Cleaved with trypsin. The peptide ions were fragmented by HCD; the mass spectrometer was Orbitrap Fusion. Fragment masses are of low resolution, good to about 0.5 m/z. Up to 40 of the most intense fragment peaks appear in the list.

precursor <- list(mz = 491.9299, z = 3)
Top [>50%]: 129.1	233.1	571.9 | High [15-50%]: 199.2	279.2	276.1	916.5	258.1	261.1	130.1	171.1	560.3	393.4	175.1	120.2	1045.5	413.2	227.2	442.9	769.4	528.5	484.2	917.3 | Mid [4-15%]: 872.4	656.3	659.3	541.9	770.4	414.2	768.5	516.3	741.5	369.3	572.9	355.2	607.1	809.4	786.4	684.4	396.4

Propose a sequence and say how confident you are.
LFAPEGSLVFHEK, confident, 99%

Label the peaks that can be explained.
y(2) +EK (276.1) | y(3) +H (413.2) | y(4) +F (560.3) | y(5) +V (659.3) | y(8) +GSL (916.5) | y(9) +E (1045.5) | y(10)++ +P (571.9) | b(2) +LF (261.1) | y(1)-H2O (129.1) | a(2) (233.1) | y(6)+++ or y(2)-H2O (258.1) | imm(F) (120.2) | y(8) 13C (917.3)

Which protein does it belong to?
Phosphatidylinositol transfer protein beta isoform (pitpnb.S, Q6INB2), residues 74 to 86; number of other genes with the same peptide: 1.